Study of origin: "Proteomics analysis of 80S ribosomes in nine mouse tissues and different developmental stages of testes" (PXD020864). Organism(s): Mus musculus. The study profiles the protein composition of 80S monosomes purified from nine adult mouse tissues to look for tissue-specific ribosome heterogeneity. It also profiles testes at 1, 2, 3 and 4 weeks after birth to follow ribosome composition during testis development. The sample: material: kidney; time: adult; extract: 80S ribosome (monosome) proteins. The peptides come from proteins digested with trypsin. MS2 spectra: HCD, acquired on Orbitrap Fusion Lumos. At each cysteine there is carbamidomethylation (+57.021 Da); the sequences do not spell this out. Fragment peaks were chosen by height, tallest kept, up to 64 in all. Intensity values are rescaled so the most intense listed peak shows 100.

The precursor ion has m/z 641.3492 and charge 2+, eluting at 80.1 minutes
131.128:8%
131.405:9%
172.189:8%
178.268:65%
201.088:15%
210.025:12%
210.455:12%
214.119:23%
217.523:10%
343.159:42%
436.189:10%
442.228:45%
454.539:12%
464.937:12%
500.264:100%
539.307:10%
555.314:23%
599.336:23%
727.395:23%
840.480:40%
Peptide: (carb)-VAEVLQVPPMR, strong, 90%
Modifications: carbamylation on the N-terminus | Chemical formula: C56H96N16O16S | Theoretical neutral mass: 1280.6911 Da | Precursor mass error: -5.6 ppm | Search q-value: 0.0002 | From protein: NADH dehydrogenase [ubiquinone] flavoprotein 2, mitochondrial (Ndufv2, Q9D6J6) | Protein positions: 100-110 | Protein's organism: Mus musculus | Measured neutral mass: 1280.684 Da
Labelled peaks: y4 = 500.264; b4 = 442.228; b3 = 343.159; y7 = 840.480; y5 = 599.336; b2 = 214.119; b5 = 555.314; y6 = 727.395; internal AE = 201.088